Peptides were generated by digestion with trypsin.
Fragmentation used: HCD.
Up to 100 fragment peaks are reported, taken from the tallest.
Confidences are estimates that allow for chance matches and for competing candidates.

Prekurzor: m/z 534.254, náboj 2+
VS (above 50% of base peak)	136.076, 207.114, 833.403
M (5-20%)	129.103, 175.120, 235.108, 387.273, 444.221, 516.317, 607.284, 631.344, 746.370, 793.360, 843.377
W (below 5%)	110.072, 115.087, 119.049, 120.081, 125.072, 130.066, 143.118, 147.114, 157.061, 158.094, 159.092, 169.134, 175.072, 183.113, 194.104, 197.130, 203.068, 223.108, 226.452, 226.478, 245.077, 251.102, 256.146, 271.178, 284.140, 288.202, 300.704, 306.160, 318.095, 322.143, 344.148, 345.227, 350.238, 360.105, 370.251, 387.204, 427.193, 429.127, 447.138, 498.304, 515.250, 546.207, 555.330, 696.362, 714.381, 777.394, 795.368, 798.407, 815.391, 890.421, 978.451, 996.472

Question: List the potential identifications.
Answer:
#1 AYSDDEVIR (0.90)

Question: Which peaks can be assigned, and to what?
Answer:
- Y immonium, 136.076
- y(1)-17, 158.094
- SD-28 internal, 175.072
- y(1), 175.120
- SD internal, 203.068
- a(2), 207.114
- YS-28 internal, 223.108
- b(2), 235.108
- DE internal, 245.077
- YS internal, 251.102
- y(2)-17, 271.178
- y(2), 288.202
- SDD internal, 318.095
- b(3), 322.143
- DEV internal, 344.148
- DDE internal, 360.105
- y(3), 387.273
- SDDE internal, 447.138
- y(4)-18, 498.304
- y(4), 516.317
- y(5), 631.344
- y(6), 746.370
- y(7)-18, 815.391
- y(7), 833.403
- y(8)-18, 978.451
- y(8), 996.472

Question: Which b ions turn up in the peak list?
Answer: b2 and b3.